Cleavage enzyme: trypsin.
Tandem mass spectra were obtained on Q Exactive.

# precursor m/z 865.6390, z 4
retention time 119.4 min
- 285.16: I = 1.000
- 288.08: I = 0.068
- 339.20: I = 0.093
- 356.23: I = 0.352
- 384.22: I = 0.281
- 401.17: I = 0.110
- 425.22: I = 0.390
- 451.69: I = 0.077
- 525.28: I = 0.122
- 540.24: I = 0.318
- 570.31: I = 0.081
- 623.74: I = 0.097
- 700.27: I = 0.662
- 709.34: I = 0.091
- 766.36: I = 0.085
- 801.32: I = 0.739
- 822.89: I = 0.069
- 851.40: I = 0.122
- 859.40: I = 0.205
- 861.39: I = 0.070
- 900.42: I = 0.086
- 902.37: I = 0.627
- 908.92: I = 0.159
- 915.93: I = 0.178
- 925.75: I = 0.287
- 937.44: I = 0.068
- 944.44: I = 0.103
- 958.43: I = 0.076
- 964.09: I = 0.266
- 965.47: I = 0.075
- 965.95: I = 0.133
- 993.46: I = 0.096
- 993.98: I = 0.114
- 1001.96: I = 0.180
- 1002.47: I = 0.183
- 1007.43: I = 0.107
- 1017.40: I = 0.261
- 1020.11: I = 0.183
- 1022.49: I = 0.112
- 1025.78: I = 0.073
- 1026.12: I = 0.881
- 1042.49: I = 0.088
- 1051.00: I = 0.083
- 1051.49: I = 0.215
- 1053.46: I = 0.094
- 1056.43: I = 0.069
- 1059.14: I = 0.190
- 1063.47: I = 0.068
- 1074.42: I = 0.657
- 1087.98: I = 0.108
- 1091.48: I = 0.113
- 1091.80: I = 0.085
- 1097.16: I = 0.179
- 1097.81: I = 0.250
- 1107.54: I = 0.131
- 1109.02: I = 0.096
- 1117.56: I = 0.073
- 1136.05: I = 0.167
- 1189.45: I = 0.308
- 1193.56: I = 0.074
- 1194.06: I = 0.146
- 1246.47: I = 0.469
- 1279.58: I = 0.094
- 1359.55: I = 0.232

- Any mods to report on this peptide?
  Yes. Modification entry: deamidation on N22 and carbamidomethylation on C27.

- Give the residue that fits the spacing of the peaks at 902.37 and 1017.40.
  A difference of 115.03 is observed; it matches aspartate (D), residue mass 115.03.

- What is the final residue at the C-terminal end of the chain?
  Arginine, R.

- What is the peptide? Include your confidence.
  GLNVWDGFTHRYPEKGGADLGN(+0.98)GDTTC(+57.02)DSYR
Confidence: 99%
Competing matches: none found

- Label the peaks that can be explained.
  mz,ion
425.22,y3 +SYR
540.24,y4 +D
700.27,y5 +C(+57.02)
801.32,y6 +T
401.17,y6++
902.37,y7 +T
451.69,y7++
1017.40,y8 +D
1074.42,y9 +G
1189.45,y10 +N(+0.98)
1246.47,y11 +G
623.74,y11++
1359.55,y12 +L
1007.43,y19++
925.75,y25+++
964.09,y26+++ +D
1026.12,y27+++ +W
1059.14,y28+++ +V
1097.16,y29+++ +N
285.16,b3 +GLN
384.22,b4 +V
570.31,b5 +W
1051.00,b19++
1107.54,b20++ +L
1136.05,b21++ +G
1193.56,b22++ +N(+0.98)
1279.58,b24++ +GD
1042.49,b19-NH3++
356.23,a4
861.39,parent-NH3++++
288.08,internal N(+0.98)GD
1194.06,b22++ iso1

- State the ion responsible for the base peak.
  The peak at m/z 285.16 comes from b3, that is, the first 3 residues (GLN), charge 1+.

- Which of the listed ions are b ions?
  b3, b4, b5, b19, b20, b21, b22 and b24.

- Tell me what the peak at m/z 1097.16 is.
  Assignment for m/z 1097.16: y29+++, i.e. the last 29 residues (NVWDGFTHRYPEKGGADLGNGDTTCDSYR), charge 3+.